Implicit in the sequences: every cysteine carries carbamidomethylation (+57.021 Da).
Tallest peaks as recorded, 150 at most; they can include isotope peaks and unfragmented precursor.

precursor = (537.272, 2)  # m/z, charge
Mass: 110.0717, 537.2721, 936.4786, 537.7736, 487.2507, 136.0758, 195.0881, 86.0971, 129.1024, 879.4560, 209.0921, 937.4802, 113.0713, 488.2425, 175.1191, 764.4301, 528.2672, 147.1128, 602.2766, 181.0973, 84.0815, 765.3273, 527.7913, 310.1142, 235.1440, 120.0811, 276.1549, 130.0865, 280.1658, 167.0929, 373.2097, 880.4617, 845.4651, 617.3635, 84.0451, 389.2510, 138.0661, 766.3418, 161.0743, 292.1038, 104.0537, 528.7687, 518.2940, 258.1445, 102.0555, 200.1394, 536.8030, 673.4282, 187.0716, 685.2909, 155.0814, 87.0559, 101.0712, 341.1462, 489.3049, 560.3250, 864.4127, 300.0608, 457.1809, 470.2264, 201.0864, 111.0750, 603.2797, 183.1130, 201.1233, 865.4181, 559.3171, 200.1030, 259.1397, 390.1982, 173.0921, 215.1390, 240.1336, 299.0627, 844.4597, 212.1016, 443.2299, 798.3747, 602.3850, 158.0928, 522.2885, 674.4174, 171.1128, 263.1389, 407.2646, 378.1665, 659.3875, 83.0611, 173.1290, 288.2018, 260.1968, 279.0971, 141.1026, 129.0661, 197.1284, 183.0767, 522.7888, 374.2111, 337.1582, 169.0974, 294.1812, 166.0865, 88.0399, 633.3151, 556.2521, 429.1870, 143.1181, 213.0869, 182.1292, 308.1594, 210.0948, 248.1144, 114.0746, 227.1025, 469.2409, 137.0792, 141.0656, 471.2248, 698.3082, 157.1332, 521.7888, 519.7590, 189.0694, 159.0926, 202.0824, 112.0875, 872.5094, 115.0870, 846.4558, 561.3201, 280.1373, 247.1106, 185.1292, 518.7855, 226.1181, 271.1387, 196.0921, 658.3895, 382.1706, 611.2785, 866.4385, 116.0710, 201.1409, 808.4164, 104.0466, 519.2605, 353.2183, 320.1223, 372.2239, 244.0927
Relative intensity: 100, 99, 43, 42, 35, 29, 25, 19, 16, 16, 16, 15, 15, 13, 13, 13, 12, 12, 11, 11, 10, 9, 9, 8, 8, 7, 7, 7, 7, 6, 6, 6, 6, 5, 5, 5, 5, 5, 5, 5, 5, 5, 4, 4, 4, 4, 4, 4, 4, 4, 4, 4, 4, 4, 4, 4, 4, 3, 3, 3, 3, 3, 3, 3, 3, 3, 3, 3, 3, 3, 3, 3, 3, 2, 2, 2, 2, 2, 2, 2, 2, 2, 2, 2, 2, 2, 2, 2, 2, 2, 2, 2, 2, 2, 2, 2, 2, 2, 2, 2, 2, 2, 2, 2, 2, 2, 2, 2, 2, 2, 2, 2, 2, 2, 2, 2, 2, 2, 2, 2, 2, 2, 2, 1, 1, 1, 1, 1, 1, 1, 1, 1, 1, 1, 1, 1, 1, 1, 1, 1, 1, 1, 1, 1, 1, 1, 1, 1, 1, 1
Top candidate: HGDFVELTR [firm, 99%]
Elemental formula: C47H72N14O15
Monoisotopic mass: 1072.5302 Da
Cleavages seen: 8 of 8
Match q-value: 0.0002
Neutral mass: 1072.529 Da
Residues the ladder does not order: none
Explained peaks:
- y1 +R, 175.1191
- y3 +LT, 389.2510
- y4 +E, 518.2940
- y5 +V, 617.3635
- y6 +F, 764.4301
- y7 +D, 879.4560
- y8 +G, 936.4786
- b2 +HG, 195.0881
- b3 +D, 310.1142
- b4 +F, 457.1809
- b5 +V, 556.2521
- b6 +E, 685.2909
- b7 +L, 798.3747
- y1-NH3, 158.0928
- y2-NH3, 259.1397
- y3-NH3, 372.2239
- b3-H2O, 292.1038
- a2, 167.0929
- a4, 429.1870
- prec-H2O 2+, 528.2672
- prec 2+, 537.2721
- internal LT-H2O, 197.1284
- internal LT, 215.1390
- internal GDF, 320.1223
- immonium E-H2O, 84.0451
- immonium L/I, 86.0971
- immonium D, 88.0399
- immonium E, 102.0555
- immonium H, 110.0717
- immonium R-NH3, 112.0875
- immonium F, 120.0811
- immonium H isotope, 111.0750
- b2 isotope, 196.0921
- prec-H2O 2+ isotope, 528.7687
- prec 2+ isotope, 537.7736
- y7 isotope, 880.4617
- y8 isotope, 937.4802

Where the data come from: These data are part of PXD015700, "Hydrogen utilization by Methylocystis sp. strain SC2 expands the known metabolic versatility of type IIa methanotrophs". Sample: Methylocystis hydrogenophila. The sample: strain: SC2; material: cells. Digestion: trypsin. These spectra were measured on Q Exactive.